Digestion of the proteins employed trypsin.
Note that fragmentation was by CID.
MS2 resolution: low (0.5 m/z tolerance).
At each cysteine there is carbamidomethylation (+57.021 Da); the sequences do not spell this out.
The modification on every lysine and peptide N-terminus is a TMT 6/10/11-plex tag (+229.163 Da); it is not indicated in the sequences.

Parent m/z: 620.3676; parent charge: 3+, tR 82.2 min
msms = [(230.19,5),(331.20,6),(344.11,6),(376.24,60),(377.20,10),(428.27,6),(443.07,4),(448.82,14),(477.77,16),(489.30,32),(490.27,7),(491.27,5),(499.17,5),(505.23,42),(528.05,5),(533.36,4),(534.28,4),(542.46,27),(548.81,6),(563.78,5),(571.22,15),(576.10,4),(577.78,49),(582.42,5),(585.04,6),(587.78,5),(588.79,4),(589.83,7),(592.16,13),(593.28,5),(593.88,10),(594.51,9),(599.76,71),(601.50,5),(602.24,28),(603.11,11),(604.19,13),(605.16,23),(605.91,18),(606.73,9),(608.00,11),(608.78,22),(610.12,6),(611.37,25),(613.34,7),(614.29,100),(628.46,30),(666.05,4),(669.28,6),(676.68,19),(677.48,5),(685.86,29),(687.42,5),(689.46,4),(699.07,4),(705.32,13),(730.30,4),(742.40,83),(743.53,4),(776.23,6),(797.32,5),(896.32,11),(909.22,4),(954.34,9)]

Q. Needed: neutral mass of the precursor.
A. A neutral mass of 1858.081 Da follows from (m/z − 1.00728) × 3.

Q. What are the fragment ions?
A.
  376.24 y1
  489.30 y2
  604.19 y3
  705.32 y4
  613.34 b4
  428.27 b6 2+
  477.77 b7 2+
  542.46 b8 2+
  577.78 b9 2+
  628.46 b10 2+
  685.86 b11 2+
  687.42 y4-H2O
  742.40 b5 or b12 2+
  614.29 precursor-H2O 3+
  377.20 y1 isotope
  490.27 y2 isotope

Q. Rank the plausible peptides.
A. {"QAALELVEATDLK": "confident, 99%"}

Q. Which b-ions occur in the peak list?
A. b4, b6, b7, b8, b9, b10 and b11.

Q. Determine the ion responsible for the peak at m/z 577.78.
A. The ion b9 2+ accounts for m/z 577.78: the first 9 residues (QAALELVEA), charge 2+.

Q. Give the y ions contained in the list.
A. y1, y2, y3 and y4.

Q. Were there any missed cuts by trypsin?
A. Missed sites: 0.